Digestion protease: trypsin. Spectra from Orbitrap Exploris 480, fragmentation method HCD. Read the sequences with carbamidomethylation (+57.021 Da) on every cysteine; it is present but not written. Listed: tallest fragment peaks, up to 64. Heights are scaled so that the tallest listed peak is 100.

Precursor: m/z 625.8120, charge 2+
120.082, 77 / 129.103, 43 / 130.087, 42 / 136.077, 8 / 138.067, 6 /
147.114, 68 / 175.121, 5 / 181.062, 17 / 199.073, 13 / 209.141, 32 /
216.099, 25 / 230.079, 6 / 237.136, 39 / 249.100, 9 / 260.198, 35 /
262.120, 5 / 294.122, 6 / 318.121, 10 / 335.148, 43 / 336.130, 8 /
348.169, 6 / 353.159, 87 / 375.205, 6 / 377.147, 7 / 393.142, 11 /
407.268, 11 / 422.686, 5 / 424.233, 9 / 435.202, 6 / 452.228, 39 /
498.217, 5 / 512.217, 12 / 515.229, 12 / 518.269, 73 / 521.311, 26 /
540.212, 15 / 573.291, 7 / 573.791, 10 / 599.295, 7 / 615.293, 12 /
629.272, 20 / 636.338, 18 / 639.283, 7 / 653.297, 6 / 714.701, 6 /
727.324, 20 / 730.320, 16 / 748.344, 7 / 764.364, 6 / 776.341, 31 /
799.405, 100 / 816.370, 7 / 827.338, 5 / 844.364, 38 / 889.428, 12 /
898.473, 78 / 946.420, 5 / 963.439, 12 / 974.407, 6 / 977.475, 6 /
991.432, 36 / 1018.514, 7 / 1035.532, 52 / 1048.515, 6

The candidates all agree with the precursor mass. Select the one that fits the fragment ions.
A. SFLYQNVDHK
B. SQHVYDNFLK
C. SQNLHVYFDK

Answer: B, SQHVYDNFLK.

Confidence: confident
Identified fragments:
799.405  y6
353.159  b3
898.473  y7
120.082  imm F
518.269  y8^2
147.114  y1
1035.532  y8
129.103  y1-H2O
335.148  b3-H2O
130.087  y1-NH3
237.136  HV internal
452.228  b4
844.364  b7
991.432  b8
260.198  y2
209.141  HV-CO internal
521.311  y4
216.099  b2
636.338  y5
730.320  b6
540.212  YDNF internal
199.073  b2-NH3
963.439  a8
515.229  HVYD internal
615.293  b5
393.142  YDN internal
407.268  y3
573.791  y9-NH3^2
424.233  a4
136.077  imm Y
336.130  b3-NH3
573.291  y9-H2O^2
1018.514  y8-NH3
377.147  DNF internal
816.370  a7
974.407  b8-NH3
435.202  b4-NH3
230.079  DN internal
375.205  NFL internal
262.120  NF internal
422.686  b7^2
827.338  b7-NH3